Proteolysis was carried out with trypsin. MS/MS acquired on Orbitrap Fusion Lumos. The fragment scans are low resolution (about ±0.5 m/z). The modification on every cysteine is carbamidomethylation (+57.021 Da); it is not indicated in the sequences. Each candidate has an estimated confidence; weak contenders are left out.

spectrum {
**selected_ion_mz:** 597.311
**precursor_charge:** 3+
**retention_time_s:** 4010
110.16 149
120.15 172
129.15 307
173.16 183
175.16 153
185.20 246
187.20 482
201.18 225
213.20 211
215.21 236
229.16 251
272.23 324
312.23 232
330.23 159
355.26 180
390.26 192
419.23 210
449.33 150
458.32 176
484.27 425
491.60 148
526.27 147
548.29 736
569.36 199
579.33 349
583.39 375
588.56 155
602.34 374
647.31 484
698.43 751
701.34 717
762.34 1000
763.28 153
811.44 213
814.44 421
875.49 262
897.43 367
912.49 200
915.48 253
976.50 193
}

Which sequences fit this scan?
KFNPDVLTLDVEM[+15.9949]PR
ID confidence: high
Alternative assignments: none

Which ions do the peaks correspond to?
imm F (120.15), y1 (175.16), y2 (272.23), b3 (390.26), y3 (419.23), b8-H2O 2+ (449.33), b8 2+ (458.32), y4 (548.29), b5 (602.34), y5 (647.31), b6 (701.34), y6 (762.34), y6 13C (763.28), b7 (814.44), y7 (875.49), b8 (915.48), y8 (976.50)

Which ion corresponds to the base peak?
m/z: 762.34 | Ion: y6 | Description: the last 6 residues (DVEMPR), charge 1+

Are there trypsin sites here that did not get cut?
n = 1; after K1.